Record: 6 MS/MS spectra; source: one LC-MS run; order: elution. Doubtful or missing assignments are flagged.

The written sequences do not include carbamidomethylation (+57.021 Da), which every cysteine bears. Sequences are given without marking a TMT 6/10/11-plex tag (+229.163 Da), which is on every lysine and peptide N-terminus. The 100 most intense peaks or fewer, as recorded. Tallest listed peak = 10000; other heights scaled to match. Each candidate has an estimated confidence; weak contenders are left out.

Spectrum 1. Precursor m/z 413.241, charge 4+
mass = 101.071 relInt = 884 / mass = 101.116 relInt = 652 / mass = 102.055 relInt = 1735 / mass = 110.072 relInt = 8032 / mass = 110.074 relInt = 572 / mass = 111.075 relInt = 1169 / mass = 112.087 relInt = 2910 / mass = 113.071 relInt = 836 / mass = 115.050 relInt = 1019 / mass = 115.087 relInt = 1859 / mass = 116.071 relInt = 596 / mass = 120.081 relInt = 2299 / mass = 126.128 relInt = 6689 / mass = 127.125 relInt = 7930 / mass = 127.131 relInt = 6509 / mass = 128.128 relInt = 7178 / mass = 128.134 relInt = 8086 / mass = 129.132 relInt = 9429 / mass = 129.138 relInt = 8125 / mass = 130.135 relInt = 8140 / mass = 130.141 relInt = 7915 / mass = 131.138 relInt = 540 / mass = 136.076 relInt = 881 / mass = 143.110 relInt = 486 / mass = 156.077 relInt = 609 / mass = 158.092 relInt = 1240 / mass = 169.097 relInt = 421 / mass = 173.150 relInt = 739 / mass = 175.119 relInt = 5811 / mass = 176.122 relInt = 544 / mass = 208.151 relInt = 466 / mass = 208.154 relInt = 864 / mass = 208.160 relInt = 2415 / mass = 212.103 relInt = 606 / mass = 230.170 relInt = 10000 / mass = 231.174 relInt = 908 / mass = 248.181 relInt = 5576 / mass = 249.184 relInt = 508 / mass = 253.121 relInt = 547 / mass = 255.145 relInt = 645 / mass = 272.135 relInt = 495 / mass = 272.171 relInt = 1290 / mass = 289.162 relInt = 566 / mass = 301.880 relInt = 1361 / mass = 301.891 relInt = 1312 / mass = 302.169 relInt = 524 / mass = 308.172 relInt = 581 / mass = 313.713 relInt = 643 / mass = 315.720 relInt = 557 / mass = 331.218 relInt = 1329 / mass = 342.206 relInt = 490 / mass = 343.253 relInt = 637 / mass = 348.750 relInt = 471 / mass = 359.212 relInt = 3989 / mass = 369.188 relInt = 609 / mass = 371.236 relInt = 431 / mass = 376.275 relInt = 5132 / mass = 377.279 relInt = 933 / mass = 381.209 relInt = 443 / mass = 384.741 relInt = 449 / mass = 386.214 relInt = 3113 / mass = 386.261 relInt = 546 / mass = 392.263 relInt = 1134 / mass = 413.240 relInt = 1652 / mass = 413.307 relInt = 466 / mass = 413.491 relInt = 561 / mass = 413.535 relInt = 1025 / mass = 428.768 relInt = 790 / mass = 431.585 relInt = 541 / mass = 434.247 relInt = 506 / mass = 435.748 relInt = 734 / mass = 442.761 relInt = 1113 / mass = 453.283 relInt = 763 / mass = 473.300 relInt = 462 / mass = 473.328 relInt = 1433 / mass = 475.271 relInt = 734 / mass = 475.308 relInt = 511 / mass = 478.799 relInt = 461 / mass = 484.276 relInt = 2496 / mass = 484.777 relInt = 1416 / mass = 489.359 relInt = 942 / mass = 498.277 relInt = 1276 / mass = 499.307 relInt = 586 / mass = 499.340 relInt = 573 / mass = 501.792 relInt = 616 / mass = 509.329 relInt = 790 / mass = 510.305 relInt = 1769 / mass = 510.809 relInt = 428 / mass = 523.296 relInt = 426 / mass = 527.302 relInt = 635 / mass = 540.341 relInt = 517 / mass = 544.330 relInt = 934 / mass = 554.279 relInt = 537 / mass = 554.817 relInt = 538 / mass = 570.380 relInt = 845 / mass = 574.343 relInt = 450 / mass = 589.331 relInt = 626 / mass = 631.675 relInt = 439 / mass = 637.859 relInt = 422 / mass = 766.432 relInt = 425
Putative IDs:
1. EPARPSQLRPNR (99%)
Fragment assignments: Q immonium at 101.071, E immonium at 102.055, R-NH3 immonium at 112.087, tag reporter at 126.128, tag reporter at 127.125, tag reporter at 127.131, tag reporter at 128.128, tag reporter at 128.134, tag reporter at 129.132, tag reporter at 129.138, tag reporter at 130.135, tag reporter at 130.141, tag reporter at 131.138, y1-NH3 at 158.092, y1 at 175.119, y1 iso1 at 176.122, tag ion at 230.170, tag ion iso1 at 231.174, y2-NH3 at 272.135, y2 at 289.162, a1 at 331.218, b4++ at 342.206, b1 at 359.212, y3-NH3 at 369.188, y3 at 386.214, p++++ at 413.240, p++++ iso1 at 413.491, b6++ at 434.247, y7++ at 435.748, y8-H2O++ at 475.271, y8++ at 484.276, y8++ iso1 at 484.777, b7++ at 498.277, a3 at 499.307, b3 at 527.302, b8++ at 554.817, y10-NH3++ at 589.331, y11-NH3++ at 637.859, y6-NH3 at 766.432

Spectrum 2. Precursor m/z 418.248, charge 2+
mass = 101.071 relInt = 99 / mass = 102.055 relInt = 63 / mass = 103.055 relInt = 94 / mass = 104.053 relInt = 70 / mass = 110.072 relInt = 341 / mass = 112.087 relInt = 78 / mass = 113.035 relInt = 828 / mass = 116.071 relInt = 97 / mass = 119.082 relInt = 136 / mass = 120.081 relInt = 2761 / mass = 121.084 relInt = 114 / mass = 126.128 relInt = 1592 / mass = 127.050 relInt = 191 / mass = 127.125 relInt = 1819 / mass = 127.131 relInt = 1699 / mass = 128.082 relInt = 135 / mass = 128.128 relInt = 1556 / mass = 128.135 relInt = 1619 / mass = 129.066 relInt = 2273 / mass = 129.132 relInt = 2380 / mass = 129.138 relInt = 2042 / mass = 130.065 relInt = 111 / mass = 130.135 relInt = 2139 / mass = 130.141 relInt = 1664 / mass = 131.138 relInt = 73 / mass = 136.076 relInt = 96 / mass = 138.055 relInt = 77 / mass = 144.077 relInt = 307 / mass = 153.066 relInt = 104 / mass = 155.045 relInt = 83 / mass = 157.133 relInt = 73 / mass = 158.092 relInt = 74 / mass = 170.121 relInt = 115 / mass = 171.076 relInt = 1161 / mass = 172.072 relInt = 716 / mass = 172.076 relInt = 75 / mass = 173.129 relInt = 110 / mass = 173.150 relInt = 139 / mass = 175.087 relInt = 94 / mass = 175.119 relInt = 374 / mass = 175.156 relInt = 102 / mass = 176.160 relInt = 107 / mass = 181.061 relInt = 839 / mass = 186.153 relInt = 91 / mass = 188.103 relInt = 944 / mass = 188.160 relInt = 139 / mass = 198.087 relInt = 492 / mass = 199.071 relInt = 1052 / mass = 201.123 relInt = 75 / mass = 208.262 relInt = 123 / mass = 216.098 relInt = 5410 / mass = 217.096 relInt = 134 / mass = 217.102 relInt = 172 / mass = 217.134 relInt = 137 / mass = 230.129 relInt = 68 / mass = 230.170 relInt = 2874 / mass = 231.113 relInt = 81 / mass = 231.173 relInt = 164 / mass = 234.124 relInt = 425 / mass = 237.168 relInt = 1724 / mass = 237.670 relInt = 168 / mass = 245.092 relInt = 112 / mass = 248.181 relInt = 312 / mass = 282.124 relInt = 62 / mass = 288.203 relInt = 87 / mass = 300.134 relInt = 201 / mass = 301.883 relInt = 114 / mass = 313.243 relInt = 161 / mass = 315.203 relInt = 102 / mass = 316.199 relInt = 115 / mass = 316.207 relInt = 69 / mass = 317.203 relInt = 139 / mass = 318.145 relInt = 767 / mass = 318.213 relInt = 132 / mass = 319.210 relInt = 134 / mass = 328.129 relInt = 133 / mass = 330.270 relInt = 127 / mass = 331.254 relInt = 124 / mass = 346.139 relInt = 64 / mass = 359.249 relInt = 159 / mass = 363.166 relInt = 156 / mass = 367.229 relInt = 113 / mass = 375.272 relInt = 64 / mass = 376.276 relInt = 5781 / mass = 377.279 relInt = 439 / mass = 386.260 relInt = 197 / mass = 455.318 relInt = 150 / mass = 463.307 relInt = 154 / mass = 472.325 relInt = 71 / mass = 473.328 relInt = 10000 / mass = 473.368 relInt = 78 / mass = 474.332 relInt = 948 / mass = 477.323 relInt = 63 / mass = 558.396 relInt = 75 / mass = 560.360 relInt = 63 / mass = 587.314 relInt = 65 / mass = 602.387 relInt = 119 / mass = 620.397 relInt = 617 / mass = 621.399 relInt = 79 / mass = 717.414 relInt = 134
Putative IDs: unidentified

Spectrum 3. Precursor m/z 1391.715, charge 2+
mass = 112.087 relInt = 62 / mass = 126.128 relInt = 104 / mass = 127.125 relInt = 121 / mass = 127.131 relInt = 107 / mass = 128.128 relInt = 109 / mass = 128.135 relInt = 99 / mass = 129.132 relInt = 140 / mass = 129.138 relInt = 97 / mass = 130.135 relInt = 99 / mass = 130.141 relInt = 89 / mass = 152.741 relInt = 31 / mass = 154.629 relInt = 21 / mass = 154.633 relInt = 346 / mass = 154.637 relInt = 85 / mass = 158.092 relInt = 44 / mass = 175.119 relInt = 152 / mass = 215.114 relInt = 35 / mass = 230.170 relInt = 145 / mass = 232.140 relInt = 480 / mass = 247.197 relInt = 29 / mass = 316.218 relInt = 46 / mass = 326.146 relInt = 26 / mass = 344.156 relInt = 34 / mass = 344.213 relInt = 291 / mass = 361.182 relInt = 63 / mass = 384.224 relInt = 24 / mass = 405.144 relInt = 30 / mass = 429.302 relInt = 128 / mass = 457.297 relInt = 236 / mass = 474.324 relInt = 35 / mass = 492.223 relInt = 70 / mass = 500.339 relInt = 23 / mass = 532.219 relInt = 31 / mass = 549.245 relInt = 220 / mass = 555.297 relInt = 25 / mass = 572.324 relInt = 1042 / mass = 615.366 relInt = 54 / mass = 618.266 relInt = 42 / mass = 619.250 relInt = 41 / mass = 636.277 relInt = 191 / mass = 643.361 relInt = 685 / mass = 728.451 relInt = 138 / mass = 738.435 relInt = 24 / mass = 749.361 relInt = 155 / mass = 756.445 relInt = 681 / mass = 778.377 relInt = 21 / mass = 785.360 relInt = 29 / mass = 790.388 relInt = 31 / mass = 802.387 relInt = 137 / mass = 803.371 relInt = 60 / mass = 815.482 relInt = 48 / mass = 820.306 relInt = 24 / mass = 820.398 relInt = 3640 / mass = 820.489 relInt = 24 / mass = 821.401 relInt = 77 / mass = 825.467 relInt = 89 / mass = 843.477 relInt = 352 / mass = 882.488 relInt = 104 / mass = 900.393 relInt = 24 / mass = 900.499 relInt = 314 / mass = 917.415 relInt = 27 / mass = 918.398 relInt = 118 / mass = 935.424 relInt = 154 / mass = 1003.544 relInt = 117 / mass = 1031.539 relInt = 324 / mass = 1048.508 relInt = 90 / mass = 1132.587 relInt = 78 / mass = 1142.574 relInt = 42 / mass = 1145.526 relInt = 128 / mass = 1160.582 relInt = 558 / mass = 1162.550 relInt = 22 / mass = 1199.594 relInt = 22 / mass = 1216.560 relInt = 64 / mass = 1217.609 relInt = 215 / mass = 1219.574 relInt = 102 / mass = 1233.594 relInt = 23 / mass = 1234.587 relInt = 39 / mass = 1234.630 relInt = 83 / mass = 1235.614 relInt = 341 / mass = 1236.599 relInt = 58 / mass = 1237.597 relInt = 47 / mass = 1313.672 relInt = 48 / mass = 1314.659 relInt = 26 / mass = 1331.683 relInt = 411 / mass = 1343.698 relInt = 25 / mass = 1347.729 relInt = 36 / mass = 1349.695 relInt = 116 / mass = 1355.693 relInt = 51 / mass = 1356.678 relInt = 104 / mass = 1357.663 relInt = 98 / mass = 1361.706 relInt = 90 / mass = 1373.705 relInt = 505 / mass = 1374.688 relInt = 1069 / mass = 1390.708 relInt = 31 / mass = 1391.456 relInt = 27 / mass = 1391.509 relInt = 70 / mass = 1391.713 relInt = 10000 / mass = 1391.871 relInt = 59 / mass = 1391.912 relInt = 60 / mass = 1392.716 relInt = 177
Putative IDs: unidentified

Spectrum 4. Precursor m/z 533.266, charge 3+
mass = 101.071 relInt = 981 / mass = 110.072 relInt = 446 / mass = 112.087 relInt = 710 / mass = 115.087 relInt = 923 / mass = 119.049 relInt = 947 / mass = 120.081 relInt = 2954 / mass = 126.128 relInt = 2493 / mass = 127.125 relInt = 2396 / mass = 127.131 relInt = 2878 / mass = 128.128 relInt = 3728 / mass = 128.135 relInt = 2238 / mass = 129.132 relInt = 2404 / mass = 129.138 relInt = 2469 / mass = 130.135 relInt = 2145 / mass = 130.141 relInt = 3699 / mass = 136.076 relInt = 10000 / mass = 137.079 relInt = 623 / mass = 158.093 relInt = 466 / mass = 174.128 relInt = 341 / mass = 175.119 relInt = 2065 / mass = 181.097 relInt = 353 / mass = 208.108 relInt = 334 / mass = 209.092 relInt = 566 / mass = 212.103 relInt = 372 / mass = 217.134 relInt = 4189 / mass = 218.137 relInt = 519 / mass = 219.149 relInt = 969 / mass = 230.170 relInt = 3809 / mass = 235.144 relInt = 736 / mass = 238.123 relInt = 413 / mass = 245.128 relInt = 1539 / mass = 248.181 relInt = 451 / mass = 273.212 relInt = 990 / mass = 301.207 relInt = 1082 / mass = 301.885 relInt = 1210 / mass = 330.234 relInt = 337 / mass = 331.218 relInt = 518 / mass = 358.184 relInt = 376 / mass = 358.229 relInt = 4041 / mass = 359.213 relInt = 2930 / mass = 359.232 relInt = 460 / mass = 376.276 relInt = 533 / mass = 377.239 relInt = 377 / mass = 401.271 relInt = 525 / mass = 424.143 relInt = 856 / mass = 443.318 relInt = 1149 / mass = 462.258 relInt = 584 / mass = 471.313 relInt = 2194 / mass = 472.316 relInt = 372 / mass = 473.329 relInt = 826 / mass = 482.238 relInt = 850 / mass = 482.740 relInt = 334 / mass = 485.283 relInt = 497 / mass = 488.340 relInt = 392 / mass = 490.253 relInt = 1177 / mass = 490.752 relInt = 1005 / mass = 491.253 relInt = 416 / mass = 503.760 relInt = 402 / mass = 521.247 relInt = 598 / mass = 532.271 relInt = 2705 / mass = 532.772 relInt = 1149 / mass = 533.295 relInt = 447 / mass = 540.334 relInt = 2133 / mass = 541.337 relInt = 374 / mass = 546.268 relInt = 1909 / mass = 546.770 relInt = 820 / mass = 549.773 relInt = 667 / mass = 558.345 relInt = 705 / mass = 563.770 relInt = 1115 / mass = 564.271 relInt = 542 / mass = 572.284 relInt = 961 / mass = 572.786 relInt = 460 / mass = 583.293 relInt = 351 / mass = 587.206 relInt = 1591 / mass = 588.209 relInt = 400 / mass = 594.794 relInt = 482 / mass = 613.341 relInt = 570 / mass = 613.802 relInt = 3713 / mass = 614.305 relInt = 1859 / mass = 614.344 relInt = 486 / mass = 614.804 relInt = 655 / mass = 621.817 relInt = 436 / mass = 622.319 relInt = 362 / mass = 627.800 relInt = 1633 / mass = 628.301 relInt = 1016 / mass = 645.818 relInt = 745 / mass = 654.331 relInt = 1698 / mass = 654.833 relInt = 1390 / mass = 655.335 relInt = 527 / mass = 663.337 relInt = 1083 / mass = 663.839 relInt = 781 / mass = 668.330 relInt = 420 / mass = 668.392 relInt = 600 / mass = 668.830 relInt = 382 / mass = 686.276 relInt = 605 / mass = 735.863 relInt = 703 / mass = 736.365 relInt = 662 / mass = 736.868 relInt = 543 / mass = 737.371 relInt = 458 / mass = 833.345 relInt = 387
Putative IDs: unknown

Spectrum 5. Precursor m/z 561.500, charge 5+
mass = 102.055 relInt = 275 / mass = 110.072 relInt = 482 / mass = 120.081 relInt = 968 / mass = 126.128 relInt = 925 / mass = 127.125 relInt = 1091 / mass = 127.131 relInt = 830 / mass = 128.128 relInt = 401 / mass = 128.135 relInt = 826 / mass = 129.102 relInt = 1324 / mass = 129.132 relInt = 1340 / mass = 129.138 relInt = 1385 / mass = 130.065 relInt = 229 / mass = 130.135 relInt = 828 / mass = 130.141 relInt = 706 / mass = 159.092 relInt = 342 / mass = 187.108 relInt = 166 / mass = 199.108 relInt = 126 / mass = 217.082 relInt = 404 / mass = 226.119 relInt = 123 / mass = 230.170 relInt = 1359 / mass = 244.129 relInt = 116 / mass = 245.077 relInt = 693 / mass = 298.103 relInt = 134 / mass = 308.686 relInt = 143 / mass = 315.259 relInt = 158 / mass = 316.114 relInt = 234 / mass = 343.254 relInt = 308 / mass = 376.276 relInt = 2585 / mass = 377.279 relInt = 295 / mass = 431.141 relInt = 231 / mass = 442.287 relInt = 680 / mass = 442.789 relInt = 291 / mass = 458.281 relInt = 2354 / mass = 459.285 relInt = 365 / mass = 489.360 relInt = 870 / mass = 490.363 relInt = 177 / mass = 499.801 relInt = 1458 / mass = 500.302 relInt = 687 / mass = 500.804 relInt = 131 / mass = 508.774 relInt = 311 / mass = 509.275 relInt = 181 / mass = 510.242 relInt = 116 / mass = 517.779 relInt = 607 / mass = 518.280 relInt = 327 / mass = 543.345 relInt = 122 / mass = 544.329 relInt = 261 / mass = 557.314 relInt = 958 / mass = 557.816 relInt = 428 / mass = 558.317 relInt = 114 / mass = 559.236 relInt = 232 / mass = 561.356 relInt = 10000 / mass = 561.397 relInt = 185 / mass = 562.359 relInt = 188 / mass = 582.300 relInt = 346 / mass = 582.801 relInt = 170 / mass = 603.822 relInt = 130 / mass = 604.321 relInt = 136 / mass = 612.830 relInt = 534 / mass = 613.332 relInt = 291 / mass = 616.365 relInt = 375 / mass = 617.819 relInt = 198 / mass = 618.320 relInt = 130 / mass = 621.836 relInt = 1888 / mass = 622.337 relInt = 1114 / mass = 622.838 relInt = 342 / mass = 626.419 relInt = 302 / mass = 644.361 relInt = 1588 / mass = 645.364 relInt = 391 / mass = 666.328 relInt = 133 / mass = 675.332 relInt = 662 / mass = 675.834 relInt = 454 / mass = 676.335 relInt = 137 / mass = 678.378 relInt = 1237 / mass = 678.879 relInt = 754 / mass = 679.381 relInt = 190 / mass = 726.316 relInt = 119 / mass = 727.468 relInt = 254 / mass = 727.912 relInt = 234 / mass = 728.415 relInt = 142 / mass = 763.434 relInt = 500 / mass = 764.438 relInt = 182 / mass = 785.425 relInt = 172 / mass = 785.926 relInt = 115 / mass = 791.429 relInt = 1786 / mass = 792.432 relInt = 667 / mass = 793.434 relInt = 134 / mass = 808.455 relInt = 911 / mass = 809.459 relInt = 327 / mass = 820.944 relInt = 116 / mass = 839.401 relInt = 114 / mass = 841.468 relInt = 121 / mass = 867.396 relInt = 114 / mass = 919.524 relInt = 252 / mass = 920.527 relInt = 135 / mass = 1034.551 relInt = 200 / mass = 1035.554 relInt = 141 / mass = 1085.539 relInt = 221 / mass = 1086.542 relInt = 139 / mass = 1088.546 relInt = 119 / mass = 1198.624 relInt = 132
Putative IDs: unidentified

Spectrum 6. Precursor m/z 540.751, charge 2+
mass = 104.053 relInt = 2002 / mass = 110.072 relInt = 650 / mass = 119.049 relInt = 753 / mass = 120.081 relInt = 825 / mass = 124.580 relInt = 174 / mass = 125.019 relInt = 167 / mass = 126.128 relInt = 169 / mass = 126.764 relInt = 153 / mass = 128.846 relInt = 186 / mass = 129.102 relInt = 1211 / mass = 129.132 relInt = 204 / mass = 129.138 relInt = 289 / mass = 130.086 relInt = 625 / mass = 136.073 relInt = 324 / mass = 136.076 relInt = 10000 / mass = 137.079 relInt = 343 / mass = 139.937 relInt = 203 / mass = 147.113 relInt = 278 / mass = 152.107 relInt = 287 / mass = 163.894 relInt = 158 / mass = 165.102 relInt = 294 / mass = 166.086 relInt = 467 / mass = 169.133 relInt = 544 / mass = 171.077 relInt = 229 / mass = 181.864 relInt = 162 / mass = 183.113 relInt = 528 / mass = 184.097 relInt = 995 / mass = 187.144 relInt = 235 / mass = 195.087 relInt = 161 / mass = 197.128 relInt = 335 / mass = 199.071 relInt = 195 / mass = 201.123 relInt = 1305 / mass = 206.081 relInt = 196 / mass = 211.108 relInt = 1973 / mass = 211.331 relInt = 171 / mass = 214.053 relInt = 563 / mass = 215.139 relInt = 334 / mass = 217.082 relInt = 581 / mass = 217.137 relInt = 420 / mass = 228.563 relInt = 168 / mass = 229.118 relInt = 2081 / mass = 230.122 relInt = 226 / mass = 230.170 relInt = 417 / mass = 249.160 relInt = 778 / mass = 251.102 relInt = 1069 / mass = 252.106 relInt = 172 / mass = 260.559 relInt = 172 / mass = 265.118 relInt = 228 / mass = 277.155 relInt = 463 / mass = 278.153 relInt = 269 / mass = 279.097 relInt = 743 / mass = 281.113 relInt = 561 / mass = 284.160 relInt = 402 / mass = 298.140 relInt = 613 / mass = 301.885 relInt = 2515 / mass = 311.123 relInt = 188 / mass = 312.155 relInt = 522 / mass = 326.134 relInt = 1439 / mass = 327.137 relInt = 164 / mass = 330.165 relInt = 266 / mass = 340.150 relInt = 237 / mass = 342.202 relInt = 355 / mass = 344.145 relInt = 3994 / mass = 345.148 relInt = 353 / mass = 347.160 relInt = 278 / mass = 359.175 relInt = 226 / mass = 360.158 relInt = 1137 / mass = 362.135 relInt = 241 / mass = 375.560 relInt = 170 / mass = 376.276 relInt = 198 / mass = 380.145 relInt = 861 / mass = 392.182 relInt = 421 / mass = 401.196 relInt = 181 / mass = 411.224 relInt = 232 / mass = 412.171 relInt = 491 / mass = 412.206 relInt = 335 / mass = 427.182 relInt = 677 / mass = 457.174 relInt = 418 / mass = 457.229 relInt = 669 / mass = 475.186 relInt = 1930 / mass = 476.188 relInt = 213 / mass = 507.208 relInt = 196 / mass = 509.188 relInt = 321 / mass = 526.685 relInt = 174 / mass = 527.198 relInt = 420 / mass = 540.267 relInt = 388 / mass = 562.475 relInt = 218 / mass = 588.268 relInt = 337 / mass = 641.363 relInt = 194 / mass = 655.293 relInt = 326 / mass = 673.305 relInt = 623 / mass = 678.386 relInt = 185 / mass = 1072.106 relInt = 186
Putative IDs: not identified

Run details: Taxonomy: Mus musculus. Recorded for this sample: material: heart; mixed conditions: sexes and strains or genotypes in one TMT set; fraction: 3. Enzyme: trypsin. Spectra were acquired by HCD fragmentation; the instrument was Q Exactive HF.